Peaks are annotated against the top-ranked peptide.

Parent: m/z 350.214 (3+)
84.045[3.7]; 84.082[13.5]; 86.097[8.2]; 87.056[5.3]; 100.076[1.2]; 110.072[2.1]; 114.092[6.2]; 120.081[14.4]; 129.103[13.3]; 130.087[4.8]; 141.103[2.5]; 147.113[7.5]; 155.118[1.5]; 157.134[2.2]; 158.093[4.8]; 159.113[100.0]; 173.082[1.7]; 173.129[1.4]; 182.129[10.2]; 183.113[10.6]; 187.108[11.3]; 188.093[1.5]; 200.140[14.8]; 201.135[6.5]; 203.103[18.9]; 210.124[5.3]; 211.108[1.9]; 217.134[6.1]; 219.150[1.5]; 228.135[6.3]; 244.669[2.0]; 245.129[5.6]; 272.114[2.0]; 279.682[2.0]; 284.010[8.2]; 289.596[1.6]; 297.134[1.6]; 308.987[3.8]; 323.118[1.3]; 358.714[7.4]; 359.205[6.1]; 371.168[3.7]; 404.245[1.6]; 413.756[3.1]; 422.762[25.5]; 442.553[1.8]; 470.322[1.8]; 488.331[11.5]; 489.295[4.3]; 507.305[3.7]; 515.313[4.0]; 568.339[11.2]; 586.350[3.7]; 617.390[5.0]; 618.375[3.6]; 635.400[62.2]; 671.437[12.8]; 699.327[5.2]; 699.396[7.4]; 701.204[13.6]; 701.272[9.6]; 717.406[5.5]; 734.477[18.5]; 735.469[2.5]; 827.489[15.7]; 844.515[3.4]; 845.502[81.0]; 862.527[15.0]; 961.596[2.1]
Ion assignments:
147.113,y1
488.331,y4
244.669,y4(2+)
635.400,y5
862.527,y7
961.596,y8
187.108,b2
129.103,y1-H2O
130.087,y1-NH3
470.322,y4-H2O
618.375,y5-NH3
845.502,y7-NH3
159.113,a2
200.140,int(VQ-CO)
228.135,int(VQ)
489.295,int(FGRK)
84.045,imm Q-NH3
84.082,imm K-NH3
120.081,imm F
Likeliest peptide: SVQVFGRKK
Est. probability: 99%
Modified residues: none
Molecular formula: C47H81N15O12
Monoisotopic mass: 1047.6189 Da
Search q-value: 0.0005
From protein: Small ribosomal subunit protein uS9 (RPS16, P62249)
Location: 9-17
Protein's organism: Homo sapiens

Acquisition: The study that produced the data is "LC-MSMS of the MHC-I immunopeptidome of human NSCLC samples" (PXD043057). The sample analysed here came from Homo sapiens. Frozen tumor tissue homogenized in CHAPS lysis buffer; MHC I complexes immunoprecipitated with W6/32 antibody beads, acid-eluted, peptides desalted on C18 stage tips; label-free nanoLC-MS/MS (C18, positive mode) on Q Exactive HF or Orbitrap Exploris 480. Recorded for this sample: material: lung tumor tissue; clinical group: non-small cell lung carcinoma; extract: MHC class I immunoprecipitation (W6/32), eluted peptides. Digestion: none; peptides measured without protease treatment.